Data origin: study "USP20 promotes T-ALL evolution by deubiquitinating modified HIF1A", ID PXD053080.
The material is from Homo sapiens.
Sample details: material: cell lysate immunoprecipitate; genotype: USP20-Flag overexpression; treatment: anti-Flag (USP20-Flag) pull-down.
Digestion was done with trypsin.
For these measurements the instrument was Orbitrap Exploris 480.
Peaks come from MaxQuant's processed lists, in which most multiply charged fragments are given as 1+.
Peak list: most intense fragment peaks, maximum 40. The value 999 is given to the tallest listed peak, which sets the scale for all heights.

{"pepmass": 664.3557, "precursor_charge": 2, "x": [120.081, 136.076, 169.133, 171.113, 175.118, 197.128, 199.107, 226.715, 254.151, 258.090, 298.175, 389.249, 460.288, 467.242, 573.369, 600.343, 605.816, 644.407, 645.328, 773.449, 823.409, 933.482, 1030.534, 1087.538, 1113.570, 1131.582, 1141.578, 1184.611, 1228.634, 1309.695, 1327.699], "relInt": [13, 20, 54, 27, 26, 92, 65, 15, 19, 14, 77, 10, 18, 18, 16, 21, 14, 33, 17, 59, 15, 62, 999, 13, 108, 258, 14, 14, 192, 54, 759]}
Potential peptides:
#1 VPTPC[Carbamidomethyl]EALATLR | firm, 99%
Calculated monoisotopic mass: 1326.6966 Da | Precursor error: +0.2 ppm | Matched intensity: 93% | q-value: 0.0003 | Protein: E3 ubiquitin-protein ligase HERC2 (HERC2, O95714) | Residues: 3975-3986
Ions assigned: a2 at 169.133 | int. PT-CO at 171.113 | y1 at 175.118 | b2 at 197.128 | int. PT at 199.107 | int. PC[Carbamidomethyl] at 258.090 | b3 at 298.175 | y3 at 389.249 | y4 at 460.288 | y8++ at 467.242 | y5 at 573.369 | y11-H2O++ at 605.816 | y6 at 644.407 | y7 at 773.449 | y8 at 933.482 | y9 at 1030.534 | y10-H2O at 1113.570 | y10 at 1131.582 | y11 at 1228.634 | precursor at 1327.699